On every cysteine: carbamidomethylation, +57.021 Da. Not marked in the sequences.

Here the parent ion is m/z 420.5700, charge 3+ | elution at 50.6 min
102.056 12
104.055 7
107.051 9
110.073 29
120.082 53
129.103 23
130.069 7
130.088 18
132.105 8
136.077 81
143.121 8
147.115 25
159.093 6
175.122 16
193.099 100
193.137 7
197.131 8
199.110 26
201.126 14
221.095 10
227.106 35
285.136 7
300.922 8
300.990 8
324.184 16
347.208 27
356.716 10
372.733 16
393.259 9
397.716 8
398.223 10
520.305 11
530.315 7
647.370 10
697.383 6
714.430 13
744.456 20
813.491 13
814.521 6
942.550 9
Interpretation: GYPEVALHFVK, confident
Mods: none
Chemical formula: C61H90N14O15
Monoisotopic mass: 1258.6710 Da
Bond coverage: 6 of 10
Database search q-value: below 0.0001
Source protein: Coatomer subunit alpha (COPA, P53621)
Protein positions: 633-643
Residues the ladder does not order: G1-Y2, E4-V5, A6-L7, F9-V10
Ions assigned: 102.056 [imm. E]; 110.073 [imm. H]; 120.082 [imm. F]; 129.103 [y1-H2O]; 130.088 [y1-NH3]; 136.077 [imm. Y]; 147.115 [y1]; 193.099 [a2]; 197.131 [y3^2+]; 199.110 [internal PE-CO]; 221.095 [b2]; 227.106 [internal PE]; 285.136 [internal HF]; 347.208 [y9^3+]; 393.259 [y3]; 398.223 [internal LHF]; 520.305 [y9^2+]; 530.315 [y4]; 714.430 [y6]; 942.550 [y8]

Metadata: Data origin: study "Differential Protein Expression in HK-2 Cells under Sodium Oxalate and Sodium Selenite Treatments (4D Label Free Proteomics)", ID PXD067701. organism=Homo sapiens. Conditions of this sample: strain: HK-2; material: cells; treatment: sodium oxalate. Digested with trypsin. These are HCD spectra acquired on Q Exactive.